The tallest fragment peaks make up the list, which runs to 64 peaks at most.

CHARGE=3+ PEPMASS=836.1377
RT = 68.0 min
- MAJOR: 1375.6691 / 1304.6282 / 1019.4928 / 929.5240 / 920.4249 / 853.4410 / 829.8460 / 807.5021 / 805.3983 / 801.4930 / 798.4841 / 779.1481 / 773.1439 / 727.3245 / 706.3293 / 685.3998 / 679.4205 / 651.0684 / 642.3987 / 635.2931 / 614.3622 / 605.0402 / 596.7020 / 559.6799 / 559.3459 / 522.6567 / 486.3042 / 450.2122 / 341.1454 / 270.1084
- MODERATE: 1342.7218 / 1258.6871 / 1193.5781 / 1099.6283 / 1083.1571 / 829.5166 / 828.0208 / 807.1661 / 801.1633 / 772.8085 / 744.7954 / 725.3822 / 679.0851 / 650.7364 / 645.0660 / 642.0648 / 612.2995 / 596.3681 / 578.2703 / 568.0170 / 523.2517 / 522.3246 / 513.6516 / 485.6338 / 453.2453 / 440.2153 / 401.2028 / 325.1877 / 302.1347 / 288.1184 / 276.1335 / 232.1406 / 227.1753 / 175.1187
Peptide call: LLVEGEPLTVLGGEGLMIAQPITR
Estimated confidence: probable
Mods: none
Formula: C112H192N28O34S
Backbone bonds with an ion: 9 of 23
Source protein: Sll0749 protein (sll0749, Q55631)
Location: 164-187
Protein's organism: Synechocystis sp.
Labelled peaks:
175.1187 → y1
486.3042 → y4
614.3622 → y5
685.3998 → y6
798.4841 → y7
929.5240 → y8
1099.6283 → y10
1342.7218 → y13
227.1753 → b2

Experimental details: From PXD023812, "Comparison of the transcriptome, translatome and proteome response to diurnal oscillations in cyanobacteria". Material from Synechocystis sp. PCC 6803 substr. GT-I was analysed. Experimental condition: strain: PCC 6803 substrain GT-I; material: cells; medium: BG-11; setting: turbidostat photobioreactor, artificial day-night light regime, 7% CO2. The protein sample was treated with trypsin for digestion. Instrument: Q Exactive HF; fragmentation: HCD.